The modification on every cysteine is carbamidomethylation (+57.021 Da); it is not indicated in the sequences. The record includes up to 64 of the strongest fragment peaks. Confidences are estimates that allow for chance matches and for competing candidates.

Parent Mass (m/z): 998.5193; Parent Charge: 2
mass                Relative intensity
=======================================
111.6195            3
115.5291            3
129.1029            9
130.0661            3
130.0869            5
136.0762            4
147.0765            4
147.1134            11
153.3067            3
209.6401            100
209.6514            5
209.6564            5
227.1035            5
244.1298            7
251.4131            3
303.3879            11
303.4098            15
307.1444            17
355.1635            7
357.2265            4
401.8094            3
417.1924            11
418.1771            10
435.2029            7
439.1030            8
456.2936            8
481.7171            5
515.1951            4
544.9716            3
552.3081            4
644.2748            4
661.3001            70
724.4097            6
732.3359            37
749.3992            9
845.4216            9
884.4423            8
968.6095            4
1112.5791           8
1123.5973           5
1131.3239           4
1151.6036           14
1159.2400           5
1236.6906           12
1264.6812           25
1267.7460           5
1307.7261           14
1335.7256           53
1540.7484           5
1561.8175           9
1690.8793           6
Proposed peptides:
  SRLVGPNCPGIIAPEQCK (90%)
Modifications: only the fixed ones
Cleavages seen: 10 of 17
From protein: Succinate--CoA ligase [ADP/GDP-forming] subunit alpha, mitochondrial (Scsalpha1, Q94522)
Residues: 147-164
Order not fixed by the main ion series: S1-L3, G5-N7, P9-I11, P14-E15
Peak identities:
| m/z | ion |
|---|---|
| 147.1134 | y1 |
| 307.1444 | y2 |
| 435.2029 | y3 |
| 661.3001 | y5 |
| 732.3359 | y6 |
| 845.4216 | y7 |
| 1112.5791 | y10 |
| 357.2265 | b3 |
| 456.2936 | b4 |
| 724.4097 | b7 |
| 884.4423 | b8 |
| 1151.6036 | b11 |
| 1264.6812 | b12 |
| 1335.7256 | b13 |
| 1561.8175 | b15 |
| 129.1029 | y1-H2O |
| 130.0869 | y1-NH3 |
| 417.1924 | y3-H2O |
| 418.1771 | y3-NH3 |
| 644.2748 | y5-NH3 |
| 1236.6906 | a12 |
| 1307.7261 | a13 |
| 227.1035 | internal PE |
| 355.1635 | internal PEQ |
| 515.1951 | internal PEQC |

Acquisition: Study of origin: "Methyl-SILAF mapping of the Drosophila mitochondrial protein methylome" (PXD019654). The sample under study is from Drosophila melanogaster. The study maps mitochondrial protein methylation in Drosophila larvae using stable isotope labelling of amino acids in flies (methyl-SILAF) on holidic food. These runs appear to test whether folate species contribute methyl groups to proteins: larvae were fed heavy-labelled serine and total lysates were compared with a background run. Digestion protease: trypsin. The technique used to fragment the peptides was HCD.